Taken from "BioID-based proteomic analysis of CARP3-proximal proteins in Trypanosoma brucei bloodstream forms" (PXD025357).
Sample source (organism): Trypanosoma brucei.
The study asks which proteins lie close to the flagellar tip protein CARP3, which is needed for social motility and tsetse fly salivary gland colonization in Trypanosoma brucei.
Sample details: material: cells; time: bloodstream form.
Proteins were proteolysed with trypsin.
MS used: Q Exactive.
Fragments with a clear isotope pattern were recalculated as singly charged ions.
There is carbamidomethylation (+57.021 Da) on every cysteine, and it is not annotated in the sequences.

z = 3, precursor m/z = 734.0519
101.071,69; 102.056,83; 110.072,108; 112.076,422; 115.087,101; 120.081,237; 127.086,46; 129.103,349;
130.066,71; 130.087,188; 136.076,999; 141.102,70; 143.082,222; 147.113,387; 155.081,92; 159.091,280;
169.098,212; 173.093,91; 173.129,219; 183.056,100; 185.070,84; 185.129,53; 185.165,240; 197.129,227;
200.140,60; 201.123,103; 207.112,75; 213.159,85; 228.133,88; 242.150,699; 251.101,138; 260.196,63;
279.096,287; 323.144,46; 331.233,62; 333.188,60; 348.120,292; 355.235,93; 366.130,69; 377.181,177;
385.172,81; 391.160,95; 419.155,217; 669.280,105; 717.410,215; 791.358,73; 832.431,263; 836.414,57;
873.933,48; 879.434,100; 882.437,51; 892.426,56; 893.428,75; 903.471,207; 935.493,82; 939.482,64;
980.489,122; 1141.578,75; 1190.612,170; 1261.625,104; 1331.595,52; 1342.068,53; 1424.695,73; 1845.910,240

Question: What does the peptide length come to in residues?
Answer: Residue count: 21.

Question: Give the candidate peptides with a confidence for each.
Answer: AAVIVANHYAMK[Formyl]ADSGLEALK 90%

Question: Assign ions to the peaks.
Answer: immonium E 102.056; immonium H 110.072; a2 115.087; y1-H2O 129.103; y1-NH3 130.087; immonium Y 136.076; b2 143.082; y1 147.113; int AL 185.129; int VI-CO 185.165; int K[Formyl]A-CO 200.140; int VI 213.159; int K[Formyl]A 228.133; b3 242.150; y2 260.196; int ANH 323.144; y3 331.233; b4 355.235; y7 717.410; y8 832.431; y16++ 873.933; y9 903.471; b11 1141.578; y11 1190.612; y12 1261.625; y13 1424.695; y17 1845.910

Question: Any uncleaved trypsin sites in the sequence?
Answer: No.

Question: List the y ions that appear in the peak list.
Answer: y1, y2, y3, y7, y8, y9, y11, y12, y13, y16 and y17.

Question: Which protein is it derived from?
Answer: Variant surface glycoprotein MITAT 1.2 (P26332), residues 90 to 110.